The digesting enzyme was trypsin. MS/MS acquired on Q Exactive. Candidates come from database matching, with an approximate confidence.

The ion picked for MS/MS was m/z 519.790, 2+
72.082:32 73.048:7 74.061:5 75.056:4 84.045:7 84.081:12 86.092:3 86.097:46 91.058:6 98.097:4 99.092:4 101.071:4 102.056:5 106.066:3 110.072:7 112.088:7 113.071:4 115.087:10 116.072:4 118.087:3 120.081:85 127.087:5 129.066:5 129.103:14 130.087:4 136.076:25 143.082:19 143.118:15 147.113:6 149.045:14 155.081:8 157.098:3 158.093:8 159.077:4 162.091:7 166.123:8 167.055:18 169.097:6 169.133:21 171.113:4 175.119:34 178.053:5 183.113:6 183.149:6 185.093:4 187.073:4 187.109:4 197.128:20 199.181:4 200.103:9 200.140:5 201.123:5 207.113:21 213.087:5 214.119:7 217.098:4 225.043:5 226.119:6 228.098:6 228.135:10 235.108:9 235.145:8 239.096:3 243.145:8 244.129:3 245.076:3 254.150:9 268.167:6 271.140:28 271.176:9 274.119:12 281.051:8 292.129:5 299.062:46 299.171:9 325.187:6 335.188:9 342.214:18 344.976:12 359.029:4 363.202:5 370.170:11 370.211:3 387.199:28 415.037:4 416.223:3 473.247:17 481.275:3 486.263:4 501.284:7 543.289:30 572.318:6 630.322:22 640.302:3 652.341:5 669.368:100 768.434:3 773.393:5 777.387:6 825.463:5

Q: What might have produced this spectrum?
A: AAAGVPVGPSGR (99%)

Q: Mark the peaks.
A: 72.082 -> V immonium | 112.088 -> R-NH3 immonium | 115.087 -> a2 | 143.082 -> b2 | 158.093 -> y1-NH3 | 175.119 -> y1 | 200.103 -> int. AAG | 214.119 -> b3 | 228.135 -> int. AGV | 243.145 -> a4 | 254.150 -> int. GVP | 271.140 -> b4 | 299.171 -> int. AAGV | 325.187 -> int. AGVP | 335.188 -> y7²⁺ | 342.214 -> a5 | 370.211 -> b5 | 416.223 -> y4 | 473.247 -> y5 | 572.318 -> y6 | 652.341 -> y7-NH3 | 669.368 -> y7 | 768.434 -> y8 | 825.463 -> y9

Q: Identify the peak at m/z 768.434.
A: You are looking at y8 at m/z 768.434, which corresponds to the last 8 residues (VPVGPSGR), charge 1+.

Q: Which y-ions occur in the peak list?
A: y1, y4, y5, y6, y7, y8 and y9.

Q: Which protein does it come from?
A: X-Pro dipeptidyl-peptidase-like protein (MSMEI_2581, I7G909), residues 208 to 219.

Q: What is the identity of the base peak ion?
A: m/z 669.368 corresponds to y7, i.e. the last 7 residues (PVGPSGR), charge 1+.